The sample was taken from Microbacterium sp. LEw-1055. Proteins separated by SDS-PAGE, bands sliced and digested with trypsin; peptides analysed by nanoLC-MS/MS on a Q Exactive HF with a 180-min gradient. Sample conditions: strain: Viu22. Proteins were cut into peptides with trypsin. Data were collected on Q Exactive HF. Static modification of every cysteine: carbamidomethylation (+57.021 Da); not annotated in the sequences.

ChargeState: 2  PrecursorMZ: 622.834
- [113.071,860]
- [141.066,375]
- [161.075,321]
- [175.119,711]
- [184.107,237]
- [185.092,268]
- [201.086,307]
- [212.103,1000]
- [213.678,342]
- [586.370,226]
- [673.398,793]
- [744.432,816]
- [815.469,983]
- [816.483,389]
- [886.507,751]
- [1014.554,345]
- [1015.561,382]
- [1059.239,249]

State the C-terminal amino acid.
That is arginine (R).

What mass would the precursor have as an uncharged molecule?
1243.653 Da = 2 × (m/z − 1.00728).

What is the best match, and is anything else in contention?
1. GTAEAAASALGAVR (very high)

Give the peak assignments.
175.119 → y1 +R
586.370 → y6
673.398 → y7 +S
744.432 → y8 +A
815.469 → y9 +A
886.507 → y10 +A
1015.561 → y11 +E
141.066 → b2-H2O
212.103 → b3-H2O
201.086 → int. AE

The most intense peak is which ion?
m/z 212.103 is due to b3-H2O, that is, the first 3 residues (GTA), charge 1+ after loss of water.